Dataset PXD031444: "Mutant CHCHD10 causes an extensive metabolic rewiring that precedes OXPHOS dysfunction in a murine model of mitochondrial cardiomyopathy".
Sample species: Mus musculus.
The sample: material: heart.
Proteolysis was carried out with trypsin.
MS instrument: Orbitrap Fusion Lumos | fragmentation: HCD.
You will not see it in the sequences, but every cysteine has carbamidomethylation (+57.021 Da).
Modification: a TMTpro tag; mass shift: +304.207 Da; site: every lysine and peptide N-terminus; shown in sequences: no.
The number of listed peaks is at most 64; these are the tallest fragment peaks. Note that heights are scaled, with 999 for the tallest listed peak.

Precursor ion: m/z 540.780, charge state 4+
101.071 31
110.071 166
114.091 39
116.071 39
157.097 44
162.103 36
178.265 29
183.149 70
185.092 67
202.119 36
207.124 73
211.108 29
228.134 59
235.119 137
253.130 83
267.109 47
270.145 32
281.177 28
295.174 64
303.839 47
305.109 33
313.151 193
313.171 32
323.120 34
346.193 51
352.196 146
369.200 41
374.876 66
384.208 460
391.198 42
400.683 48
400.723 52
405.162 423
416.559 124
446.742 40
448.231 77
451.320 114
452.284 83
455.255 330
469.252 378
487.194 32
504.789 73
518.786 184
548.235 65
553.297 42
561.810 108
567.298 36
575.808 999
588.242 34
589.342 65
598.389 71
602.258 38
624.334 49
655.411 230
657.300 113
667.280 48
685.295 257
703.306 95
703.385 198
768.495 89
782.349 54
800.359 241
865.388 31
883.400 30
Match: FHNPHVNPLPTGYEHP, 0.99
Mods: only the fixed ones
Matched intensity: 61%
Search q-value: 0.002
Source protein: Cytochrome c oxidase subunit 6A2, mitochondrial (Cox6a2, P43023)
Position in protein: 82-97
Protein's organism: Mus musculus
Neutral mass: 2159.091 Da
Specificity: one end was not made by the enzyme
Residues the ladder does not order: G12-E14
Interpreted peaks:
Imm-H	110.071
y1+	116.071
y2-H2O+	235.119
y2+	253.130
int(EH)	267.109
b2++	295.174
b5+++	313.171
b6+++	346.193
b3++	352.196
b7+++	384.208
y7++	400.683
b4++	400.723
b8+++	416.559
int(NPHV)	448.231
b1+	452.284
b5++	469.252
int(GYEH)	487.194
b6++	518.786
int(PTGYE)	548.235
b7-NH3++	567.298
b7++	575.808
b2+	589.342
y5+	602.258
b8++	624.334
y6-H2O+	685.295
y6+	703.306
b3+	703.385
y7-H2O+	782.349
y7+	800.359